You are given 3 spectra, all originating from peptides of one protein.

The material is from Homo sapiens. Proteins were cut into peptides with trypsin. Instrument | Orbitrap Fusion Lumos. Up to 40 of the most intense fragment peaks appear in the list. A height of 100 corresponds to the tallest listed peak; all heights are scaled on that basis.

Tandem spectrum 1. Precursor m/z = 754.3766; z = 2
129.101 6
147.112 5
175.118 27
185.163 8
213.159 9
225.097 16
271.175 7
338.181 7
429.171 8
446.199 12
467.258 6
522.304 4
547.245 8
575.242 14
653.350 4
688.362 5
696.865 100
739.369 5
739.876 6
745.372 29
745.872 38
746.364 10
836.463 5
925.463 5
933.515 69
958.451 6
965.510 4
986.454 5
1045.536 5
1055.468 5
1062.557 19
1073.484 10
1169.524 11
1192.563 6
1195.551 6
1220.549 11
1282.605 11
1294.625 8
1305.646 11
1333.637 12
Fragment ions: 175.118 y1 +R, 522.304 y4 +SFL, 836.463 y8, 933.515 y9 +P, 467.258 y9 2+, 1062.557 y10 +E, 653.350 y12 2+ +SR, 696.865 y13 2+ +S, 446.199 b4, 575.242 b5 +E, 986.454 b10, 1073.484 b11 +S, 1220.549 b12 +F, 1333.637 b13 +L, 271.175 y2-NH3, 1045.536 y10-NH3, 429.171 b4-NH3, 1055.468 b11-H2O, 547.245 a5, 1192.563 a12, 1305.646 a13, 745.372 precursor-H2O 2+, 745.872 precursor-NH3 2+
Interpretation: DSSREPGGSLSFLR
How sure: very high, 99%

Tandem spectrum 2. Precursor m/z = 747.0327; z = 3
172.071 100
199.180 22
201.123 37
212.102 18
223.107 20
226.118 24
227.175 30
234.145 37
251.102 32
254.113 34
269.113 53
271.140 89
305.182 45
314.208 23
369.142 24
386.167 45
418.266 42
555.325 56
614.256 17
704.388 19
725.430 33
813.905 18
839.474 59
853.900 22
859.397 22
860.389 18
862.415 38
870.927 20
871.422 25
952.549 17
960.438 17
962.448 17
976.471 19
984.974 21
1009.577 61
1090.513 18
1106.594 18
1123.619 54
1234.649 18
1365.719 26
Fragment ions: 234.145 y2 +SK, 305.182 y3 +A, 418.266 y4 +L, 555.325 y5 +H, 725.430 y7 +GL, 839.474 y8 +N, 952.549 y9 +L, 1009.577 y10 +G, 1123.619 y11 +N, 1365.719 y13 +NQ, 813.905 y15 2+ +TC(cam), 870.927 y16 2+ +N, 984.974 y18 2+ +DI, 172.071 b2 +NG, 271.140 b3 +V, 386.167 b4 +D, 201.123 y4-NH3 2+, 1106.594 y11-NH3, 1234.649 y12-NH3, 862.415 y16-NH3 2+, 976.471 y18-NH3 2+, 254.113 b3-NH3, 369.142 b4-NH3, 871.422 y16 2+ isotope
Interpretation: NGVDINTC(cam)NQNGLNGLHLASK
How sure: very high, 99%

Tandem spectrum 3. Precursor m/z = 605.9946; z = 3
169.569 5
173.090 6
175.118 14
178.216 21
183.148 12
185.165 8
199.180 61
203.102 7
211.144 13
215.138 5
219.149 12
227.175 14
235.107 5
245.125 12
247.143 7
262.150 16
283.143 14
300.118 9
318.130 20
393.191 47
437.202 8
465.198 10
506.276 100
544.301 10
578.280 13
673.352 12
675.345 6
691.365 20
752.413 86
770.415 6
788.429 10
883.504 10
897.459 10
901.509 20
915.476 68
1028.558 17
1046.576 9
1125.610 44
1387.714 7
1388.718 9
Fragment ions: 175.118 y1 +R, 262.150 y2 +S, 393.191 y3 +M, 506.276 y4 +I, 752.413 y6 +FV, 915.476 y7 +Y, 1028.558 y8 +L, 1125.610 y9 +P, 1387.714 y11 +DF, 227.175 b2 +II, 544.301 b5 +TTD, 691.365 b6 +F, 788.429 b7 +P, 901.509 b8 +L, 245.125 y2-NH3, 897.459 y7-H2O, 673.352 b6-H2O, 770.415 b7-H2O, 883.504 b8-H2O, 199.180 a2, 183.148 int. PL-CO, 203.102 int. TT, 211.144 int. PL, 215.138 int. IT, 219.149 int. FV-CO, 247.143 int. FV, 300.118 int. TTD-H2O, 318.130 int. TTD, 465.198 int. TTDF, 1388.718 y11 isotope
Interpretation: IITTDFPLYFVIMSR
How sure: very high, 99%

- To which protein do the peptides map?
  Ankyrin-1 (ANK1, P16157).